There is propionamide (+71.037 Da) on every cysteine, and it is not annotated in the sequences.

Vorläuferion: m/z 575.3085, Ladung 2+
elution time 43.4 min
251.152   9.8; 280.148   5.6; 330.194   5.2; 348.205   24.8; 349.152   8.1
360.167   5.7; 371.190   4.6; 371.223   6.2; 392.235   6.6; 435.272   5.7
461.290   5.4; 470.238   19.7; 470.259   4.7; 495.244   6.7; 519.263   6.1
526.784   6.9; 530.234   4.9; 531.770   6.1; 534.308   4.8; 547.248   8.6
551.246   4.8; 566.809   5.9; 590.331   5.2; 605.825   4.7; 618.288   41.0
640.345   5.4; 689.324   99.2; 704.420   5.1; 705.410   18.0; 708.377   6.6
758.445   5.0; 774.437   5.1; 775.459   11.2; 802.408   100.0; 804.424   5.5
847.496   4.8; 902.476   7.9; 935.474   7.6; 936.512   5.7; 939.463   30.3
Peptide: PLHLAAQEDR
Estimated probability: 99%
PTMs: none | Molecular formula: C49H80N16O16 | Monoisotopic mass: 1148.5938 Da | Precursor error: +7.5 ppm | Explained intensity: 67% | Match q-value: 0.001 | Protein match: Ankyrin-3 (ANK3, Q12955) | Organism: Homo sapiens | Termini: one end was not made by the enzyme | Order not fixed by the main ion series: Q7-R10
Identified fragments: int LH = 251.152, b3-H2O = 330.194, b3 = 348.205, int LHLA = 435.272, b4 = 461.290, y8(2+) = 470.238, y9(2+) = 526.784, y4 = 547.248, y5 = 618.288, y6 = 689.324, y7 = 802.408, y8 = 939.463

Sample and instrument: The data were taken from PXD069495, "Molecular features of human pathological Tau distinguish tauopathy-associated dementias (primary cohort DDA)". Sample origin: Homo sapiens. Sample conditions: material: cerebral cortex; clinical group: Alzheimer disease; extract: sarkosyl-insoluble fraction. Proteolysis was carried out with trypsin. Acquisition was done on timsTOF Pro.